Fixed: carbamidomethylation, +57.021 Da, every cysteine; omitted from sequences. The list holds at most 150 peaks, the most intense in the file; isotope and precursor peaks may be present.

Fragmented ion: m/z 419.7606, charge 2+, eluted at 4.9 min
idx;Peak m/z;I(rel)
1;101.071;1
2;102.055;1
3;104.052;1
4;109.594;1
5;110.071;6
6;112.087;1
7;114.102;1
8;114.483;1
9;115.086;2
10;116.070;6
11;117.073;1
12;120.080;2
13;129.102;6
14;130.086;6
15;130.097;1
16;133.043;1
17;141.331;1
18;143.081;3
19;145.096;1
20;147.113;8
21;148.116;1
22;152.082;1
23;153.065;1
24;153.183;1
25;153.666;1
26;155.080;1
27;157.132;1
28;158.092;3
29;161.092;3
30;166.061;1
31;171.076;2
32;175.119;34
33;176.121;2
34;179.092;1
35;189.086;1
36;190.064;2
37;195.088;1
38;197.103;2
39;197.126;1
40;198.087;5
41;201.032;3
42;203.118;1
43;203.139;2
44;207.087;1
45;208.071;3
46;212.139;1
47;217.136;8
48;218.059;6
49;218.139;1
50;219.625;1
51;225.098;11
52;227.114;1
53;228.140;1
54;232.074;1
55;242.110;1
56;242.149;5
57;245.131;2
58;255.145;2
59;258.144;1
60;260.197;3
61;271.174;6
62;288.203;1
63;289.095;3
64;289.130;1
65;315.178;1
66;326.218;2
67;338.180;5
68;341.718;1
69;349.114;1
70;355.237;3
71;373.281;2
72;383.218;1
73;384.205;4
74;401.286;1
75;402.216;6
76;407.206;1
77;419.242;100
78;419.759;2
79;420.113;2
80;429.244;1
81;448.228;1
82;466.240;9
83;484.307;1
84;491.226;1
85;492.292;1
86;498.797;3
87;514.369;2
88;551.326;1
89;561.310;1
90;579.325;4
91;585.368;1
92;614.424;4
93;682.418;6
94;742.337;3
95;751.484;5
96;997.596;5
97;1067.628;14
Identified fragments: 101.07 is imm Q, 110.07 is imm H, 129.10 is y1-H2O, 130.09 is y1-NH3, 147.11 is y1, 148.12 is y1 isotope, 197.10 is a2, 207.09 is b2-H2O, 225.10 is b2, 260.20 is y2, 338.18 is b3, 373.28 is y3, 419.76 is precursor²⁺, 448.23 is b4-H2O, 466.24 is b4, 484.31 is y4-NH3, 492.29 is internal HLQL, 551.33 is a5, 561.31 is b5-H2O, 579.33 is b5, 614.42 is y5, 751.48 is y6
Rank 1: SHLQLIK
Probability: 0.99
Alternative assignments: n/a
Modifications: none
Precursor mass error: -0.7 ppm
Explained intensity: 21%
Bond coverage: 6 of 6
Neutral mass: 837.507 Da
Residues the ladder does not order: none

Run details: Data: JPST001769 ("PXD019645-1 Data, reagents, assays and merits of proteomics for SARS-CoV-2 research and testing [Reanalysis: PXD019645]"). Cleaved with trypsin. MS used: Orbitrap Fusion Lumos.